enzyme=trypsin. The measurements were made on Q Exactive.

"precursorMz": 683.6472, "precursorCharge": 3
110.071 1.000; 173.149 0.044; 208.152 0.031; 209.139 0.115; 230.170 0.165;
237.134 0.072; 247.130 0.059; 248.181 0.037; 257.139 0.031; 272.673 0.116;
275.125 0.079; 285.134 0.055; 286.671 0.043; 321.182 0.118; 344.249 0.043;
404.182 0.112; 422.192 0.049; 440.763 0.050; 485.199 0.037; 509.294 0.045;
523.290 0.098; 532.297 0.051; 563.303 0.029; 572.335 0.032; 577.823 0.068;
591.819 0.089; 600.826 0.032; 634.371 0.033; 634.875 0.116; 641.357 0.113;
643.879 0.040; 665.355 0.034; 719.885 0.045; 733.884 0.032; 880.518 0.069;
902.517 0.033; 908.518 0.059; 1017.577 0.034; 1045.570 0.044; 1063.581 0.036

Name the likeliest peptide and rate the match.
(tmt)-RGES(ph)PGLHHFHHVDD [0.99]

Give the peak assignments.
{"imm(H)": 110.071, "intact tag": 230.170, "b4-H3PO4^2": 321.182, "internal-HV-CO": 209.139, "b4-H3PO4": 641.357, "b8-H3PO4^2": 523.290, "b9-H3PO4^2": 591.819, "internal-HH": 275.125, "internal-HV": 237.134, "internal-HH-CO": 247.130, "b7-H3PO4": 908.518, "internal-HF": 285.134, "internal-HHF": 422.192, "b8-H3PO4": 1045.570, "b3^2": 286.671, "y4": 485.199, "b10-H3PO4^2": 665.355, "b11-H3PO4^2": 733.884, "b3": 572.335, "internal-HF-CO": 257.139}